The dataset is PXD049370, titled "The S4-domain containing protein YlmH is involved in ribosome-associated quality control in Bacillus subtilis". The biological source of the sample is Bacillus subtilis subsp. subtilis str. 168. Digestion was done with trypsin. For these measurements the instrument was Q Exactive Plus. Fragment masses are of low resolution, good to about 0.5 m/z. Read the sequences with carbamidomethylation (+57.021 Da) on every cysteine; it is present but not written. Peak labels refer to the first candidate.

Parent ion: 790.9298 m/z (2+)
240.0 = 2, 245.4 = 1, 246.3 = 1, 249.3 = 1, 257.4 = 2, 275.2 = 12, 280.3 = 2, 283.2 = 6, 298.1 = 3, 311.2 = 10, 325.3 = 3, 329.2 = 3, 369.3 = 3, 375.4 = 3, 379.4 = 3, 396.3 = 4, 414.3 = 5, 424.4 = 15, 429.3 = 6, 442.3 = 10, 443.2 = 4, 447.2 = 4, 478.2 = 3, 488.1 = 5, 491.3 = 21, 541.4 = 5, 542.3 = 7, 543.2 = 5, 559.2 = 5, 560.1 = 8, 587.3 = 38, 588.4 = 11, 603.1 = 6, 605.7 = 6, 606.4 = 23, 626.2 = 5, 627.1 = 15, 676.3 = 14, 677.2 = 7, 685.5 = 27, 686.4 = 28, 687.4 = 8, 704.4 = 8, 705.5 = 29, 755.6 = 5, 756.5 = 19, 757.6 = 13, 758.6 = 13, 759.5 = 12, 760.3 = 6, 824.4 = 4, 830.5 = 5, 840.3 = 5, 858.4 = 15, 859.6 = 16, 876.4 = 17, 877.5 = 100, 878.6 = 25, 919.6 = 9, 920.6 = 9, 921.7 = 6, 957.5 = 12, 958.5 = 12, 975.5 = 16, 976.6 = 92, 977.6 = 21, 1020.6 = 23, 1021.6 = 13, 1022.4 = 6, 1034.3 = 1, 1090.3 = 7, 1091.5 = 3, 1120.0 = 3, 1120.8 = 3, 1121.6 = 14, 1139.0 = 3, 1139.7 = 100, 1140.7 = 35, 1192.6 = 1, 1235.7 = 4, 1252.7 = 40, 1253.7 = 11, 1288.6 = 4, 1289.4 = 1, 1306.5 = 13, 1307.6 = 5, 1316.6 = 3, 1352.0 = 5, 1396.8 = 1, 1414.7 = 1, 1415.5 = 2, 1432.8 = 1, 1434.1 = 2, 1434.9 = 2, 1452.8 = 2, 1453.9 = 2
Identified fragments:
877.5: y8
1139.7: y10
976.6: y9
1252.7: y11
587.3: b6-H2O
1140.7: y10 iso1
705.5: y6
686.4: b7-H2O
878.6: y8 iso1
606.4: y5
977.6: y9 iso1
491.3: y4
876.4: b9
975.5: b10
858.4: b9-H2O
424.4: b5-H2O
627.1: y11^2+
1121.6: y10-H2O
676.3: y12^2+ or a7
1306.5: b13
275.2: y2
957.5: b10-H2O
588.4: b6-H2O iso1
1253.7: y11 iso1
311.2: b4-H2O
442.3: b5
687.4: b7-H2O iso1
704.4: b7
414.3: a5
755.6: y14^2+
1307.6: b13 iso1
1288.6: b13-H2O
1235.7: y11-NH3
329.2: b4
1452.8: y13
1453.9: y13 iso1
Candidate peptides:
- AGTVLYVTAVDTDKK | 0.99
Mods: none; Monoisotopic mass: 1579.8457 Da; Share of listed intensity explained: 69%; Protein match: Cell wall-associated protease (wprA, P54423); Protein positions: 869-883; Order not shown by the fragments: T3-V4, T8-A9, T12-D13